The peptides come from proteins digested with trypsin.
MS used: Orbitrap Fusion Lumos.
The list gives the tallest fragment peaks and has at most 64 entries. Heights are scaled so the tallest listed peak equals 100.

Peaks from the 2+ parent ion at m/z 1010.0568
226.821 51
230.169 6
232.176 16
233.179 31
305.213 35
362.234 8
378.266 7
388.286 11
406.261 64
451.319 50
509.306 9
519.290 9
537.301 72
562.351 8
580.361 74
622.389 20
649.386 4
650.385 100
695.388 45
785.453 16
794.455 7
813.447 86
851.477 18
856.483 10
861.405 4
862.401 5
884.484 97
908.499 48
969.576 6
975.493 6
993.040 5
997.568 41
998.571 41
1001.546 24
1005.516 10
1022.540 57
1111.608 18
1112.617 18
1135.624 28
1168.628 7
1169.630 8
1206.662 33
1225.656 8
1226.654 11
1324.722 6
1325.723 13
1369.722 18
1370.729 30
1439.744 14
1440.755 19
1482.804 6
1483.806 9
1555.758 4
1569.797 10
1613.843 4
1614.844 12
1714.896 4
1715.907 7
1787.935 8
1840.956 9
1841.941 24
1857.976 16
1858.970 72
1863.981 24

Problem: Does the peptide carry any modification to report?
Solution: Yes, the following: a TMTpro tag on the N-terminus and a TMTpro tag on K13.

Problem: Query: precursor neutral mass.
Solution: That works out to 2018.099 Da: (m/z − 1.00728) × 2.

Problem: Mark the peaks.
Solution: y1 at 451.319; y2 at 580.361; y3 at 695.388; y4 at 794.455; y5 at 851.477; y6 at 908.499; y7 at 1022.540; y8 at 1135.624; y9 at 1206.662; y10 at 1369.722; y11 at 1482.804; y12 at 1613.843; b1 at 406.261; b2 at 537.301; b3 at 650.385; b4 at 813.447; b5 at 884.484; b6 at 997.568; b7 at 1111.608; b8 at 1168.628; b9 at 1225.656; b10 at 1324.722; b11 at 1439.744; y2-H2O at 562.351; y7-NH3 at 1005.516; b2-H2O at 519.290; a1 at 378.266; a2 at 509.306; a3 at 622.389; a4 at 785.453; a6 at 969.576; prec-NH3^2 at 1001.546; cleaved tag at 305.213; b6 isotope at 998.571; b7 isotope at 1112.617; b8 isotope at 1169.630; b9 isotope at 1226.654; y10 isotope at 1370.729; b11 isotope at 1440.755; y11 isotope at 1483.806

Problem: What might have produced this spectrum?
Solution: (tmtpro)-TMLYAINGGVDEK(tmtpro) (99%)

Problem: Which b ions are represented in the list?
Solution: b1, b2, b3, b4, b5, b6, b7, b8, b9, b10 and b11.

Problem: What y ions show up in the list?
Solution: y1, y2, y3, y4, y5, y6, y7, y8, y9, y10, y11 and y12.